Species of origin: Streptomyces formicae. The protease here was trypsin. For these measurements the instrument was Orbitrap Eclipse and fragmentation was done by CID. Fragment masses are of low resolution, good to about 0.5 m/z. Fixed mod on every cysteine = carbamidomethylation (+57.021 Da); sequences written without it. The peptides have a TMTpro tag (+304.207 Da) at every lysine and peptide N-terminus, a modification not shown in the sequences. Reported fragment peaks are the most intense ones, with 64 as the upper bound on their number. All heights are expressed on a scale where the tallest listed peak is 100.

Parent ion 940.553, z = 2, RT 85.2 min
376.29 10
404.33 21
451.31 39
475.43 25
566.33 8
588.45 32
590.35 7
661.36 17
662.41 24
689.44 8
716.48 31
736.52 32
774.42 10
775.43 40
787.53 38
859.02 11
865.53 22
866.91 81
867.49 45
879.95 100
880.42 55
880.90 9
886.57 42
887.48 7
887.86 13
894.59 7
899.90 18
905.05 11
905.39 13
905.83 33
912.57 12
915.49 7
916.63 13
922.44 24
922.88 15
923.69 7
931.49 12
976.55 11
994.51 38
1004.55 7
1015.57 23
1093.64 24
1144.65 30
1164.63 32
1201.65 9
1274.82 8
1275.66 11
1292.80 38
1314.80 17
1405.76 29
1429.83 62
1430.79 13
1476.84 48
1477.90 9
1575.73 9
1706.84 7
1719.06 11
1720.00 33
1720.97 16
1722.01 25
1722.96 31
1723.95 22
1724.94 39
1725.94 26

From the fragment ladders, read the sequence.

A neutral mass of 1879.091 Da follows from the precursor at m/z 940.553 with charge 2+.

y ladder, read from the C-terminal end, beginning with water plus a proton (19.018):
y1 451.31: +432.29 = K(+304.21)
y2 566.33: +115.02 = D
y4 736.52: +170.19 = possibly A + V, or G + L/I (order not shown)
y5 865.53: +129.01 = E
y6 994.51: +128.98 = E
y7 1093.64: +99.13 = V
y8 1164.63: +70.99 = A
y9 1292.80: +128.17 = Q
y10 1405.76: +112.96 = L/I
y11 1476.84: +71.08 = A
From the last y ion to the whole peptide (MH+): 403.26 = V with the terminal +304.21

b ladder, starting at 1.007 for a proton, read from the N-terminus:
b1 404.33: +403.32 = V with the terminal +304.21
b2 475.43: +71.10 = A
b3 588.45: +113.02 = L/I
b4 716.48: +128.03 = Q
b5 787.53: +71.05 = A
b6 886.57: +99.04 = V
b7 1015.57: +129.00 = E
b8 1144.65: +129.08 = E
b9 1201.65: +57.00 = G
b10 1314.80: +113.15 = L/I
b11 1429.83: +115.03 = D
MH+ less water exceeds the last b ion by 432.26, corresponding to K(+304.21)

Matched peptide: VALQAVEEGLDK. Calculated mass: 1879.091 Da. Telling L from I takes more than these masses.

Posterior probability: 0.99
Fragment matches:
376.29 a1
404.33 b1
451.31 y1
475.43 b2
566.33 y2
588.45 b3
661.36 y3-H2O
662.41 y3-NH3
716.48 b4
736.52 y4
787.53 b5
865.53 y5
886.57 b6
887.48 b6 isotope
931.49 prec-H2O^2
976.55 y6-H2O
994.51 y6
1015.57 b7
1093.64 y7
1144.65 b8
1164.63 y8
1201.65 b9
1275.66 y9-NH3
1292.80 y9
1314.80 b10
1405.76 y10
1429.83 b11
1430.79 b11 isotope
1476.84 y11
1477.90 y11 isotope